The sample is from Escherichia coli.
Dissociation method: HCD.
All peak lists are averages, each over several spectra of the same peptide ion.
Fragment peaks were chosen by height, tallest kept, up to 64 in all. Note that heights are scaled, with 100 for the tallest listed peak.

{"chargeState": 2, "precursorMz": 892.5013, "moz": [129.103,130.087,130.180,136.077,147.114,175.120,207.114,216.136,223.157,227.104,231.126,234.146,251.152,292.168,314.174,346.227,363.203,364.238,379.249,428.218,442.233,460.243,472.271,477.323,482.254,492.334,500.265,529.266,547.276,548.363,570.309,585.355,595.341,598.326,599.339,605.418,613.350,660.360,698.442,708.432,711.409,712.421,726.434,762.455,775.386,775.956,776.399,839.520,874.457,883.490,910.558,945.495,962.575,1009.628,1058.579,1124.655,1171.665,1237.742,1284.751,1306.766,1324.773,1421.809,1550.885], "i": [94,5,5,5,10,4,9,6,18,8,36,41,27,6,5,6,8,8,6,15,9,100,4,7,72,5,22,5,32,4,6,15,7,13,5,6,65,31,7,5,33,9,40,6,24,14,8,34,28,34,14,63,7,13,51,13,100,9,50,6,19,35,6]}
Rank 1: AYKHILIAVDLSPESK (almost certain)
Modifications: none; Elemental formula: C82H134N20O24; Theoretical neutral mass: 1782.9880 Da; Share of listed intensity explained: 84%
Ions assigned: 460.243 is y4, 1171.665 is y11, 129.103 is y1-H2O, 482.254 is b4-H2O, 613.350 is b5, 945.495 is y9, 1058.579 is y10, 1284.751 is y12, 234.146 is y2, 726.434 is b6, 839.520 is b7, 711.409 is b13^2, 547.276 is y5, 660.360 is y6, 874.457 is y8, 251.152 is HI internal, 775.386 is y7, 500.265 is b4, 1324.773 is b12, 223.157 is HI-CO internal, 585.355 is a5, 910.558 is b8, 1009.628 is b9, 1124.655 is b10, 147.114 is y1, 1237.742 is b11, 442.233 is y4-H2O, 207.114 is a2, 776.399 is y7 M+1, 363.203 is b3, 364.238 is HIL internal, 227.104 is PE internal, 595.341 is b5-H2O, 477.323 is HILI internal, 698.442 is a6, 292.168 is YK internal, 1306.766 is b12-H2O, 379.249 is KHI internal, 216.136 is y2-H2O, 492.334 is KHIL internal, 130.087 is y1-NH3, 136.077 is imm(Y), 529.266 is y5-H2O, 472.271 is a4